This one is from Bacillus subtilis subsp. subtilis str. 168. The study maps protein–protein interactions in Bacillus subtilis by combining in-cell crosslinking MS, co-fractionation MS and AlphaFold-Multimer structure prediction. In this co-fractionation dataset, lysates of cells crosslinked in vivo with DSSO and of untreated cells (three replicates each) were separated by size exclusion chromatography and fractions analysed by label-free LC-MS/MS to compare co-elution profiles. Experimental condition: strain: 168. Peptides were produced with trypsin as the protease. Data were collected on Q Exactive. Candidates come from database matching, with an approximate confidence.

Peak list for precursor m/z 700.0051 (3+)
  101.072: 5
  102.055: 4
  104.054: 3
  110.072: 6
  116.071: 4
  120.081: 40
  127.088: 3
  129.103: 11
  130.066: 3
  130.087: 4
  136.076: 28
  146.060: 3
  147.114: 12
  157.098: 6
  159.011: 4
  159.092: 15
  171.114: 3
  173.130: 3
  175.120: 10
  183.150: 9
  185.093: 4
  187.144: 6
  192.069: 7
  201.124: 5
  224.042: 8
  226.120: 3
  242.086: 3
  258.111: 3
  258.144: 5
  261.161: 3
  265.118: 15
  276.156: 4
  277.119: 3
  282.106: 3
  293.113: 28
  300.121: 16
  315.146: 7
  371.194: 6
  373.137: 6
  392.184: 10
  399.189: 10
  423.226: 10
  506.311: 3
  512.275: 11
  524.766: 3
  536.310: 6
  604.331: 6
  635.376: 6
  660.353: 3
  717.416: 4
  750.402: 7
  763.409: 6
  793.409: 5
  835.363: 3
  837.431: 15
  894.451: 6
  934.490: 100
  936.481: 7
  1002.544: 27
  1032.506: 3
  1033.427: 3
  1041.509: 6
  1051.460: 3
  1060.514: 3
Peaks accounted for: 101.072 (imm(Q)) | 102.055 (imm(E)) | 120.081 (imm(F)) | 129.103 (y1-H2O) | 130.066 (y2-NH3++) | 130.087 (y1-NH3) | 136.076 (imm(Y)) | 147.114 (y1) | 157.098 (internal PS-CO) | 159.092 (imm(W)) | 185.093 (internal PS) | 258.111 (internal QE) | 258.144 (y2-H2O) | 261.161 (internal LF) | 265.118 (a2) | 276.156 (y2) | 277.119 (internal FE) | 293.113 (b2) | 300.121 (internal PSD) | 315.146 (internal WQ) | 373.137 (internal QED) | 392.184 (b3) | 399.189 (internal PSDV) | 423.226 (y3) | 512.275 (internal PSDVL) | 536.310 (y4) | 635.376 (y5) | 750.402 (y6) | 835.363 (b6) | 837.431 (y7) | 894.451 (y15-H2O++) | 934.490 (y8) | 1033.427 (b8-H2O)
Putative peptide: YEVWQEDTLPSDVLFEK
Confidence: firm
Mods: none
Formula: C97H140N20O32
Calculated monoisotopic mass: 2096.9943 Da
Error: -0.4 ppm
Protein match: Probable 2-ketogluconate reductase (yvcT, O32264)
Protein positions: 26-42
Residues the ladder does not order: Y1-E2, W4-E6, D7-L9